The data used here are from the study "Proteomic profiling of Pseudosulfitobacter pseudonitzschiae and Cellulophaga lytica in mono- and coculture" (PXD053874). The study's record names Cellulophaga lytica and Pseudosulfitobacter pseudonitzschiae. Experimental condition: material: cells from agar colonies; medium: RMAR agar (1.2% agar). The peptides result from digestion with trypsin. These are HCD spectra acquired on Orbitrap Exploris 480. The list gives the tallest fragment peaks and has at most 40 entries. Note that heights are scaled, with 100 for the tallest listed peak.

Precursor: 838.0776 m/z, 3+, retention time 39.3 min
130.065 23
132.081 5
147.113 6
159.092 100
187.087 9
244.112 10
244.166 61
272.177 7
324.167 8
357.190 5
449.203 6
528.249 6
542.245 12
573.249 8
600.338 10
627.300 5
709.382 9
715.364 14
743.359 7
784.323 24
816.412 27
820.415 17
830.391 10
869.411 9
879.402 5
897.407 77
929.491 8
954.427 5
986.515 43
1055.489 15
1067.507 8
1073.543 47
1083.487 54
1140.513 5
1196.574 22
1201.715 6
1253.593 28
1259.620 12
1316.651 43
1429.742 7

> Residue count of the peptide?
Residues: 23.

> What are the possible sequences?
SVHSGSNDLWIGWSGLTDENIPK
Conf.: 99%
Other contenders: nothing close

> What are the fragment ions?
147.113 -> y1; 159.092 -> imm W; 244.166 -> y2; 324.167 -> b3; 357.190 -> int WIG; 449.203 -> b9++; 542.245 -> b10++; 600.338 -> y5; 627.300 -> b12++; 715.364 -> y6; 784.323 -> b8; 816.412 -> y7; 869.411 -> a9; 879.402 -> b9-H2O; 897.407 -> b9; 929.491 -> y8; 986.515 -> y9; 1055.489 -> a10; 1073.543 -> y10; 1083.487 -> b10; 1196.574 -> b11; 1253.593 -> b12; 1259.620 -> y11; 1316.651 -> y12; 1429.742 -> y13

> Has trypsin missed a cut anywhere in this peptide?
Zero.

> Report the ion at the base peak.
The ion imm W gives the peak at m/z 159.092; it corresponds to the immonium ion of tryptophan.

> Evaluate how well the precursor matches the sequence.
Against the calculated m/z of 838.0749, the error is +3.2 ppm.

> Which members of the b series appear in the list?
b3, b8, b9, b10, b11 and b12.